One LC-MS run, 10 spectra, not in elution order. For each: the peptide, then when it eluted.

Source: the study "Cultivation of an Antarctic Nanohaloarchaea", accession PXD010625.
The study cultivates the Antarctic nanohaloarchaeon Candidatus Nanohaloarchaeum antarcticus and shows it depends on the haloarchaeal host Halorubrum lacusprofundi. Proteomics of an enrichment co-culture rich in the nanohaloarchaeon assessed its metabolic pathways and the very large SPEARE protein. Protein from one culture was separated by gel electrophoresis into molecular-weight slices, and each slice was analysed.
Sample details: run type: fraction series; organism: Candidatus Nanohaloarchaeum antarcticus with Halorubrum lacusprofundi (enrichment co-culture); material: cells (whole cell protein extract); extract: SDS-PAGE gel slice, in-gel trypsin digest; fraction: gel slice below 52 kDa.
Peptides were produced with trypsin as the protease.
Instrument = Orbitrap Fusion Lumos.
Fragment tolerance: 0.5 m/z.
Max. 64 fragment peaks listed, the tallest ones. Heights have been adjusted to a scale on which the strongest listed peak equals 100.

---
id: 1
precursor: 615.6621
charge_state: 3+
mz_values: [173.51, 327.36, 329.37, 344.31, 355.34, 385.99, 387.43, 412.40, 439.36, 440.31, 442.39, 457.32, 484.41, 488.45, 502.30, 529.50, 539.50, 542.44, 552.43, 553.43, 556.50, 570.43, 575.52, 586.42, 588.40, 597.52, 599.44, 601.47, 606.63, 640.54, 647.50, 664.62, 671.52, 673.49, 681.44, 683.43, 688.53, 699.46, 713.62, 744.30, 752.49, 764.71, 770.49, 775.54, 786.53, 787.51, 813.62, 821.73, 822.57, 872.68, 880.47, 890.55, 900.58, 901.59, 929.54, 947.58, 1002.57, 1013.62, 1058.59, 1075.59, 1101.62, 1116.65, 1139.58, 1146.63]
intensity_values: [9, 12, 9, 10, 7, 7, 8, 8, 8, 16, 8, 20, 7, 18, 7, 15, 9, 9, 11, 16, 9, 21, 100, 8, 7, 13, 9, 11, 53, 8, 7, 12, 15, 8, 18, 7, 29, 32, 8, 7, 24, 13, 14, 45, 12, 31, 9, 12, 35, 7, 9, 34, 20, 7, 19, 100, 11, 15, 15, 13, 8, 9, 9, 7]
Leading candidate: QSQILEAQGDSISTVLR
Match confidence: confident, 99%
Ion assignments: b3 (344.31), y3 (387.43), b4-H2O (439.36), b4-NH3 (440.31), b4 (457.32), y4 (488.45), y10-H2O 2+ (529.50), a5 (542.44), b5-H2O (552.43), b5-NH3 (553.43), b5 (570.43), y5 (575.52), b6-H2O (681.44), y6 (688.53), b6 (699.46), b7-H2O (752.49), b7 (770.49), y7 (775.54), y8 (890.55), y9-H2O (929.54), y9 (947.58), y10-NH3 (1058.59), y10 (1075.59), b11-H2O (1139.58), y11 (1146.63)
RT (min): 33.8

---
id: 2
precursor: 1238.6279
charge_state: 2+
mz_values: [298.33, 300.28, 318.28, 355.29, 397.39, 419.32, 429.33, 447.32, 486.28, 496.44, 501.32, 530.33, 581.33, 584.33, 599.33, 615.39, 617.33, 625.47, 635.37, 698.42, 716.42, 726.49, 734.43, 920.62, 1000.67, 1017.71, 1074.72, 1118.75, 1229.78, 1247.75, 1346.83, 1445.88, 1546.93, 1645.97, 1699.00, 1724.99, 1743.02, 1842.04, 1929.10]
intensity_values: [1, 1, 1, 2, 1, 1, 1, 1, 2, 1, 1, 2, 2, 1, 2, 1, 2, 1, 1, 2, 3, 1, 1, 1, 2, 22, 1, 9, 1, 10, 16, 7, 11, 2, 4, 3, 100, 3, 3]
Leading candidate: EGMETSVPVTVVETPPMYAVALR
Match confidence: confident, 99%
Ion assignments: b5-H2O (530.33), b6-H2O (617.33), b7-H2O (716.42), b7 (734.43), y8 (920.62), y9-NH3 (1000.67), y9 (1017.71), y10 (1118.75), y11 (1247.75), y12 (1346.83), y13 (1445.88), y14 (1546.93), y15 (1645.97), y16-H2O (1724.99), y16 (1743.02), y17 (1842.04), y18 (1929.10)
RT (min): 39.3

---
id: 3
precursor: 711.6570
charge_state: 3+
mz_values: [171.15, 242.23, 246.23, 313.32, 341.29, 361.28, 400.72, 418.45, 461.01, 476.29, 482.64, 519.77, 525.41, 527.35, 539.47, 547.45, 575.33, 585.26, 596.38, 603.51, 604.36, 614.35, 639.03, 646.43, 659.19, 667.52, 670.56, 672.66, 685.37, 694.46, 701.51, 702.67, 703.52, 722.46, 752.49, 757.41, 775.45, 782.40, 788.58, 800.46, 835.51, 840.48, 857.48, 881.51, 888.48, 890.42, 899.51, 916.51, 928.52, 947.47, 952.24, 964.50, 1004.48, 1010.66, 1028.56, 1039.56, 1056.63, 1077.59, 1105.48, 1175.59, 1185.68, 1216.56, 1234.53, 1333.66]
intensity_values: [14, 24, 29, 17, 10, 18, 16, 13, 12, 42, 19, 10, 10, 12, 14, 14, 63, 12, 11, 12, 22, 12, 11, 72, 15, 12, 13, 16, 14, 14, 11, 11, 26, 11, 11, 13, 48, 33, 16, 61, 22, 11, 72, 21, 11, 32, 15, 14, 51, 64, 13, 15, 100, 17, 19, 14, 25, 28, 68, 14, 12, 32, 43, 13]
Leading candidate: VAAVGEGESVETGGDEAVDDAR
Match confidence: confident, 99%
Ion assignments: b2 (171.15), b3 (242.23), y2 (246.23), a4 (313.32), b4 (341.29), y3 (361.28), y4 (476.29), b6 (527.35), y5 (575.33), y6 (646.43), y13 2+ (667.52), a8 (685.37), y7-H2O (757.41), y7 (775.45), b9-H2O (782.40), b9 (800.46), b10-H2O (881.51), y8 (890.42), b10 (899.51), y9 (947.47), y10 (1004.48), b11 (1028.56), y11 (1105.48), y12 (1234.53), y13 (1333.66)
RT (min): 26.6

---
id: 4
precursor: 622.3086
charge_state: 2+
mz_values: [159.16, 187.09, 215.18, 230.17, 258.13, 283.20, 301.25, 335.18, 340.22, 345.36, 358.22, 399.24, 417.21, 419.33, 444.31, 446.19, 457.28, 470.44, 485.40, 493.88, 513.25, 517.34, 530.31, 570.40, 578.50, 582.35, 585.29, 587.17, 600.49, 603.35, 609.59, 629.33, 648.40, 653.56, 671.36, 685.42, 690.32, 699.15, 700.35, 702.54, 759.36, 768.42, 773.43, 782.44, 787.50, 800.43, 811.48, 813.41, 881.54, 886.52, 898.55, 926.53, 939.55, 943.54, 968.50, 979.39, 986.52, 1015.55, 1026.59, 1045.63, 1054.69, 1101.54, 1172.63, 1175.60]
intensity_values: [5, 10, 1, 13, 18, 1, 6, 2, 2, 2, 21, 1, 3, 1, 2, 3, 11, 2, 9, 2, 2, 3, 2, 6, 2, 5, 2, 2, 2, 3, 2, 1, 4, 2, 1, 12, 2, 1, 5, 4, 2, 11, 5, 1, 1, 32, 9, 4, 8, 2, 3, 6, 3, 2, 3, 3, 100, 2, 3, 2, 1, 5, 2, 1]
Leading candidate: AWWDDIVGPGK
Match confidence: confident, 99%
Ion assignments: W immonium (159.16), y2-NH3 (187.09), a2 (230.17), b2 (258.13), y3 (301.25), y4 (358.22), y5 (457.28), y6 (570.40), y7 (685.42), y8 (800.43), b7 (886.52), y9-H2O (968.50), y9 (986.52)
RT (min): 37.9

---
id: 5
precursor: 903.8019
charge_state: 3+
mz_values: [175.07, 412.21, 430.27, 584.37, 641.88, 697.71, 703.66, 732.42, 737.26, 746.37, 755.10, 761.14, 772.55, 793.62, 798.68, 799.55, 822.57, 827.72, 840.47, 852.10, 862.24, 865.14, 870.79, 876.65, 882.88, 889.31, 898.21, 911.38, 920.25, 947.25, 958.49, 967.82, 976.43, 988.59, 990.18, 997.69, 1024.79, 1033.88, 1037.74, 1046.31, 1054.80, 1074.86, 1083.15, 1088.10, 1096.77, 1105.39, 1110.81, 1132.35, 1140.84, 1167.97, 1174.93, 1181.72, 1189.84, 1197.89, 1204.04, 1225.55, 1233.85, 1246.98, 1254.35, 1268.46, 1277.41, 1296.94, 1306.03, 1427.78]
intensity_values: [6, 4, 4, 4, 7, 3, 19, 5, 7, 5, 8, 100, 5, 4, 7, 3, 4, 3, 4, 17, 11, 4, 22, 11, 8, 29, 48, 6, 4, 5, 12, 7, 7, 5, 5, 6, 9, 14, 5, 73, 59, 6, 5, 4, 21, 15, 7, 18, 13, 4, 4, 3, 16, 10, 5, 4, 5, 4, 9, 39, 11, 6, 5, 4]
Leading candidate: VGSADATPTAVTLSRPARPETGAAAGER
Match confidence: confident, 99%
Ion assignments: y1 (175.07), b5-H2O (412.21), b5 (430.27), y13 2+ (641.88), y21 3+ (703.66), y8 (732.42), y23 3+ (761.14), b17 2+ (798.68), y26 3+ (852.10), y17 2+ or y27 3+ (870.79), b18 2+ (876.65), parent-H2O 3+ (898.21), y18 2+ (920.25), y10 (958.49), y21 2+ (1054.80), y22 2+ (1105.39), y23 2+ (1140.84), y24 2+ (1197.89), y25 2+ (1233.85), b27 2+ (1268.46), y26 2+ (1277.41), b15 (1427.78)
RT (min): 26.1

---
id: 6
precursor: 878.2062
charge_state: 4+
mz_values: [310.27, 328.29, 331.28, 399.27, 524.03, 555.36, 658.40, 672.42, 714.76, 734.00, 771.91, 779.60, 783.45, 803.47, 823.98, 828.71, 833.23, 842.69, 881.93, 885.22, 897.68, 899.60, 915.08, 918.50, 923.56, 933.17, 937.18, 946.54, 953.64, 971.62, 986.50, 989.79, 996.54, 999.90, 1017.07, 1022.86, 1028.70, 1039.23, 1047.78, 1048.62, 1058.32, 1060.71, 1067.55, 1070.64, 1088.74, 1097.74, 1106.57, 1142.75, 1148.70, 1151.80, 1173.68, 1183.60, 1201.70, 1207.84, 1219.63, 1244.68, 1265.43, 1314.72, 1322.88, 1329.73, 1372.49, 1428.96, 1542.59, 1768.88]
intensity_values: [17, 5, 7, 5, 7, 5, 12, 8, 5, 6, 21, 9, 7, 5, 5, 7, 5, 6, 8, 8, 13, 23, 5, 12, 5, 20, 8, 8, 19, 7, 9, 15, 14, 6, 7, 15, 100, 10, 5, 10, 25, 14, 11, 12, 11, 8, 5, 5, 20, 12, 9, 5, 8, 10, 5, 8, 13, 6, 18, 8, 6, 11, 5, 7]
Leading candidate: LTLVPENVDDLWHLAHVLEPGDLVEGDTTRR
Match confidence: confident, 99%
Ion assignments: b3-H2O (310.27), b3 (328.29), y2 (331.28), a4 (399.27), y9 2+ (524.03), y12 2+ (658.40), y14 2+ (779.60), y16 2+ (897.68), b16-H2O 2+ (918.50), y17 2+ (933.17), a9 or y25 3+ (953.64), y18 2+ (989.79), y26 3+ (996.54), y27 3+ (1028.70), y19 2+ (1058.32), b29 3+ (1060.71), y11-NH3 (1201.70), y21 2+ (1207.84), y22 2+ (1265.43), y23 2+ (1322.88), b24-H2O 2+ (1329.73), y24 2+ (1372.49), y27 2+ (1542.59)
RT (min): 41.7

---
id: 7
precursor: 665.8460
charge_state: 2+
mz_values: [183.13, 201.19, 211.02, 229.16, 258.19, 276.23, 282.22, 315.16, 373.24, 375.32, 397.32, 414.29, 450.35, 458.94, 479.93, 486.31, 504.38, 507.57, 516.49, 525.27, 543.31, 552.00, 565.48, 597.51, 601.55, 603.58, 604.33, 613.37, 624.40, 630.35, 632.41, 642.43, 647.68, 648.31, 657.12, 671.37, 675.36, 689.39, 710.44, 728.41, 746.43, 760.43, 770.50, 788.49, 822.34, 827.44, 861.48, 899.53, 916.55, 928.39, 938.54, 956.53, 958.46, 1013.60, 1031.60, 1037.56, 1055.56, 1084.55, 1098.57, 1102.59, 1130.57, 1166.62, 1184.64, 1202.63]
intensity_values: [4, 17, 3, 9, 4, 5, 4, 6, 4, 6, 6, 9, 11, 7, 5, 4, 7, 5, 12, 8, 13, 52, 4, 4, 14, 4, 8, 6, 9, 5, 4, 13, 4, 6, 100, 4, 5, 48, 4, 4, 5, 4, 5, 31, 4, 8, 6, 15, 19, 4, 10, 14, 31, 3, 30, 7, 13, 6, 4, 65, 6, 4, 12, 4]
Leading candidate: EVADQVGKEVEK
Match confidence: confident, 99%
Ion assignments: a2 (201.19), b2 (229.16), y2-H2O (258.19), y2 (276.23), b3-H2O (282.22), y3 (375.32), b4-H2O (397.32), b8 2+ (414.29), y8 2+ (458.94), y4-H2O (486.31), y4 (504.38), y9 2+ (516.49), b5-H2O (525.27), b5 (543.31), y10 2+ (552.00), y11 2+ (601.55), b6-H2O (624.40), y5 (632.41), b6 (642.43), parent-H2O 2+ (657.12), y6 (689.39), y7-H2O (770.50), y7 (788.49), b8 (827.44), y8-NH3 (899.53), y8 (916.55), b9-H2O (938.54), b9 (956.53), y9-H2O (1013.60), y9 (1031.60), b10-H2O (1037.56), b10 (1055.56), y10-H2O (1084.55), y10 (1102.59), b11-H2O (1166.62), b11 (1184.64)
RT (min): 23.1

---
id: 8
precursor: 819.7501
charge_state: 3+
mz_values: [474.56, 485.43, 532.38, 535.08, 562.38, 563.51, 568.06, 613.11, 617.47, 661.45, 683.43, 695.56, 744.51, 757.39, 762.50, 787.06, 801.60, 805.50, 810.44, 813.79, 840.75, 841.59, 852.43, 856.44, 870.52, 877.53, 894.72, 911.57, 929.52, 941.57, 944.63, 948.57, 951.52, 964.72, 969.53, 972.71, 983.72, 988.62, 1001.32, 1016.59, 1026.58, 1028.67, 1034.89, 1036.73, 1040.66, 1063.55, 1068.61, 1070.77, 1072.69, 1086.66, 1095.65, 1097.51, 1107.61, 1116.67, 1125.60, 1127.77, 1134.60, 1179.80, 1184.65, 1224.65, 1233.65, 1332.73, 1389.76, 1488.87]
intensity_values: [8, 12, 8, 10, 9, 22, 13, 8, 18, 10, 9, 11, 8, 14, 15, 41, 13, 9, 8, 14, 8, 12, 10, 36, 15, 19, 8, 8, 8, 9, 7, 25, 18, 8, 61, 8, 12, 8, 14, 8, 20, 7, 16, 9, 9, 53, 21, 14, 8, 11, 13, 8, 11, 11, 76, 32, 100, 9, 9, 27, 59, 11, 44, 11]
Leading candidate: VPAGTDEGELVGVVADADTVKESAK
Match confidence: confident, 99%
Ion assignments: y10 2+ (532.38), y5 (562.38), b12 2+ (563.51), y11 2+ (568.06), b13 2+ (613.11), y12 2+ (617.47), y6 (661.45), y14 2+ (695.56), y7-H2O (744.51), y7 (762.50), y24 3+ (787.06), y16 2+ (801.60), parent-H2O 3+ (813.79), b9 (856.44), y8 (877.53), y18 2+ (894.72), y9 (948.57), b10-H2O (951.52), b10 (969.53), y20 2+ (1016.59), y10 (1063.55), b11 (1068.61), y22-H2O 2+ (1086.66), y22 2+ (1095.65), b12-H2O (1107.61), b12 (1125.60), y11 (1134.60), y24 2+ (1179.80), b13 (1224.65), y12 (1233.65), y13 (1332.73), y14 (1389.76), y15 (1488.87)
RT (min): 32.9

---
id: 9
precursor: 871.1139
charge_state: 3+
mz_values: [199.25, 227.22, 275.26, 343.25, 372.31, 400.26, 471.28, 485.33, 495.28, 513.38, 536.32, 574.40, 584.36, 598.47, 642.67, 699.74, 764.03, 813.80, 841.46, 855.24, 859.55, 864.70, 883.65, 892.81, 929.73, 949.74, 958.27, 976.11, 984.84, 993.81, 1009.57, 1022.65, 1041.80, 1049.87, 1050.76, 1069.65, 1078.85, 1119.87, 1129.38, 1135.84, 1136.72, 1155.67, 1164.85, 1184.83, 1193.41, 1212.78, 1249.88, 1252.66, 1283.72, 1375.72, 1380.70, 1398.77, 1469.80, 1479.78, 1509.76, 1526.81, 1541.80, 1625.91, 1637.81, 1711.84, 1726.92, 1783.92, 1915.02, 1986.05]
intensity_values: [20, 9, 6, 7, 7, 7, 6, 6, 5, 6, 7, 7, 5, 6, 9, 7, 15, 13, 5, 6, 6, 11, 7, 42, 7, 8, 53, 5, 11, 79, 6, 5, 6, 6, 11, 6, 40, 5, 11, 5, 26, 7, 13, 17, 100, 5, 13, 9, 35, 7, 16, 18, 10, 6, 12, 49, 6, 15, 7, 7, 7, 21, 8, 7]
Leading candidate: LLGGDGLAMGTVGADFGGYREWLKK
Match confidence: confident, 99%
Ion assignments: a2 (199.25), b2 (227.22), y2 (275.26), a6 (485.33), b6-H2O (495.28), b6 (513.38), y4 (574.40), y10 2+ (642.67), y13 2+ (764.03), y14 2+ (813.80), y6-H2O (841.46), y6 (859.55), y16-H2O 2+ (883.65), y16 2+ (892.81), y17 2+ (958.27), y18-H2O 2+ or y18-NH3 2+ (984.84), y18 2+ (993.81), y7 (1022.65), y20-H2O 2+ (1069.65), y20 2+ (1078.85), y9 (1136.72), y22-H2O 2+ (1155.67), y22 2+ (1164.85), y23-NH3 2+ (1184.83), y23 2+ (1193.41), y24 2+ (1249.88), y10 (1283.72), y11-H2O (1380.70), y11 (1398.77), y12 (1469.80), y13-NH3 (1509.76), y13 (1526.81), y14 (1625.91), y15 (1726.92), y16 (1783.92), y17 (1915.02), y18 (1986.05)
RT (min): 36.8

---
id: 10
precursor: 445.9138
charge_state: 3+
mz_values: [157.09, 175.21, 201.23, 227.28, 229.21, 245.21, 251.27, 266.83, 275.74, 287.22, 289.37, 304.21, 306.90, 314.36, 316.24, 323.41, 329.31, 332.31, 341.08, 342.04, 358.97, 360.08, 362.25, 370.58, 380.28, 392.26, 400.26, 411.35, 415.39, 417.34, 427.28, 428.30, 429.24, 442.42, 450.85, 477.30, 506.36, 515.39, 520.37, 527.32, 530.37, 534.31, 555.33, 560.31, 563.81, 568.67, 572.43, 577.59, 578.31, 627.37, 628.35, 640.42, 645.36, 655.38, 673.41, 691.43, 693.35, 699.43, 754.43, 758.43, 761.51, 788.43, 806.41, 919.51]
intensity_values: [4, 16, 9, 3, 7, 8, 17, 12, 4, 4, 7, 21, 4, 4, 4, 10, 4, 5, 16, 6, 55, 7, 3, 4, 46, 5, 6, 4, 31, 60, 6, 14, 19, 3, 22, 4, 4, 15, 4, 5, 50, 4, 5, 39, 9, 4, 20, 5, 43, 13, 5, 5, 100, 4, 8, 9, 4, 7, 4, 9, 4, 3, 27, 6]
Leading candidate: LHEPTIDLLER
Match confidence: confident, 99%
Ion assignments: y1 (175.21), b2 (251.27), y2-NH3 (287.22), y2 (304.21), y5 2+ (323.41), b3-H2O (362.25), b3 (380.28), y3-NH3 (400.26), y3 (417.34), b4 (477.30), y4 (530.37), b5-H2O (560.31), b10-H2O 2+ (572.43), b5 (578.31), y5-H2O (627.37), y5 (645.36), b6-H2O (673.41), b6 (691.43), y6 (758.43), b7-H2O (788.43), b7 (806.41), b8 (919.51)
RT (min): 32.1